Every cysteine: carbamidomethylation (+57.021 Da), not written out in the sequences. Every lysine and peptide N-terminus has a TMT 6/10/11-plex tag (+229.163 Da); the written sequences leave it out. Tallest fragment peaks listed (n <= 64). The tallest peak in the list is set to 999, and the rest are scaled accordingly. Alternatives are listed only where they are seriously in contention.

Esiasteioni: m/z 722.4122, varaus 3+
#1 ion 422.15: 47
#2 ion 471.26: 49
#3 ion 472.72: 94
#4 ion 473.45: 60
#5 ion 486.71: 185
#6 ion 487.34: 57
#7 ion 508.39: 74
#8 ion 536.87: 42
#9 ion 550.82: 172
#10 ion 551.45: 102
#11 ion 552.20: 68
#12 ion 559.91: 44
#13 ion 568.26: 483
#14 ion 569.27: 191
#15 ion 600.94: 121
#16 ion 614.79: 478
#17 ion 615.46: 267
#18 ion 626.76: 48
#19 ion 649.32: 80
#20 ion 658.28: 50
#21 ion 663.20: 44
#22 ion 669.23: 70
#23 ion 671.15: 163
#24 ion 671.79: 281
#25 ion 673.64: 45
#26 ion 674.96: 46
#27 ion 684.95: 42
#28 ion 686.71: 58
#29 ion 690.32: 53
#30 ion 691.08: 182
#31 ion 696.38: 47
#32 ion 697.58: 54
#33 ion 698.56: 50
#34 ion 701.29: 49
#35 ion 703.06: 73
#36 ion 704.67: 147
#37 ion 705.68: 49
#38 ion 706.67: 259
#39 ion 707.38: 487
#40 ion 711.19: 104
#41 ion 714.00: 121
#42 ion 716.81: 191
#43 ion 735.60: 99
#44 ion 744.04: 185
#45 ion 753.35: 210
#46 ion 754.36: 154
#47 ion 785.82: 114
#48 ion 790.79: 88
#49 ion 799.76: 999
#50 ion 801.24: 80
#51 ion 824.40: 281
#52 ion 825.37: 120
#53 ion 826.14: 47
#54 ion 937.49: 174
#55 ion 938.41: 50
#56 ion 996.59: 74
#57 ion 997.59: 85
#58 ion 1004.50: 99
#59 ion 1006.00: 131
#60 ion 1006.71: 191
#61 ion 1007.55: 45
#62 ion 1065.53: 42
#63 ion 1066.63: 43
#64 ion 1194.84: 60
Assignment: KQQEQQLAGQPPAQR, probability 0.99
PTMs: only the fixed ones
Molecular formula: C87[13C]8H159N27[15N]2O28
Calculated monoisotopic mass: 2164.2118 Da
Error: +1.4 ppm
Explained intensity: 50%
Bonds covered: 8 of 14
From protein: Lupus brain antigen (PAPYR_5021, A0ABQ8UKL9)
Location: 2134-2148
Organism: Paratrimastix pyriformis
Observed mass: 2164.215 Da
Fragment annotation: 471.26: y4; 568.26: y5; 696.38: y6; 753.35: y7; 824.40: y8; 937.49: y9; 1065.53: y10; 486.71: b4^2; 550.82: b5^2; 614.79: b6^2; 671.79: b7^2; 707.38: b8^2; 735.60: b9^2; 799.76: b10^2; 569.27: y5 isotope; 825.37: y8 isotope; 938.41: y9 isotope

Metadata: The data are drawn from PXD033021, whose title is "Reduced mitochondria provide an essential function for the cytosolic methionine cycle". The sample was taken from Paratrimastix pyriformis. Conditions of this sample: material: cells; tmt channels: differential centrifugation subcellular fractions (LOPIT). The digest was prepared with trypsin. The spectra come from Orbitrap Fusion, and fragmentation was by CID. Fragment m/z values are accurate only to about 0.5.